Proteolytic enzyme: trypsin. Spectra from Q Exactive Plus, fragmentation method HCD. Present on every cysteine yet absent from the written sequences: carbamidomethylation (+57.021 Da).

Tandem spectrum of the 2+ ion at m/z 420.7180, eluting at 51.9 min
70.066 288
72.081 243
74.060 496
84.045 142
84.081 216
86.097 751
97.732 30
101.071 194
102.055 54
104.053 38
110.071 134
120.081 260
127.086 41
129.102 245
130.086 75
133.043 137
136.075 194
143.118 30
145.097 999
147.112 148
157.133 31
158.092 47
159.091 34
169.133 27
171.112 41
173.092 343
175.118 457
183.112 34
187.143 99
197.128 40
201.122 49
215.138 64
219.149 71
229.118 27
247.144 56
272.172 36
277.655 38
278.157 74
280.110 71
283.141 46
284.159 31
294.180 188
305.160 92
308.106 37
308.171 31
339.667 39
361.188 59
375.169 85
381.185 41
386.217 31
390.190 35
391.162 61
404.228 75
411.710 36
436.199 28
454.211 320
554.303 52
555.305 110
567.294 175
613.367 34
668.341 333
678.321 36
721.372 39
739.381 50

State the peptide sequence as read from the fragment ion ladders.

Neutral mass 839.421 Da (precursor m/z 420.7180, 2+).

Reading the y ions from the C-terminus, with water plus a proton (19.018) as the start:
y1 147.112: +128.094 = K
y2 294.180: +147.068 = F
y3 454.211: +160.031 = C(+57.02)
y4 567.294: +113.083 = L/I
y5 668.341: +101.047 = T
y6 739.381: +71.040 = A
Between the last y ion and the whole peptide (MH+): 101.05 = T

Matched peptide: TATLCFK. Calculated mass: 839.421 Da. Caveat: nothing in these steps tells L from I.

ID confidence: almost certain
Ion assignments: 147.112 y1 | 294.180 y2 | 454.211 y3 | 567.294 y4 | 668.341 y5 | 739.381 y6 | 173.092 b2 | 129.102 y1-H2O | 130.086 y1-NH3 | 436.199 y3-H2O | 721.372 y6-H2O | 361.188 y6-H2O++ | 74.060 a1 | 145.097 a2 | 411.710 precursor-H2O++ | 187.143 internal TL-CO | 197.128 internal TL-H2O | 215.138 internal TL | 280.110 internal CF-CO | 308.106 internal CF | 375.169 internal TLC | 84.081 imm(K-NH3) | 86.097 imm(L/I) | 120.081 imm(F) | 133.043 imm(C(cam))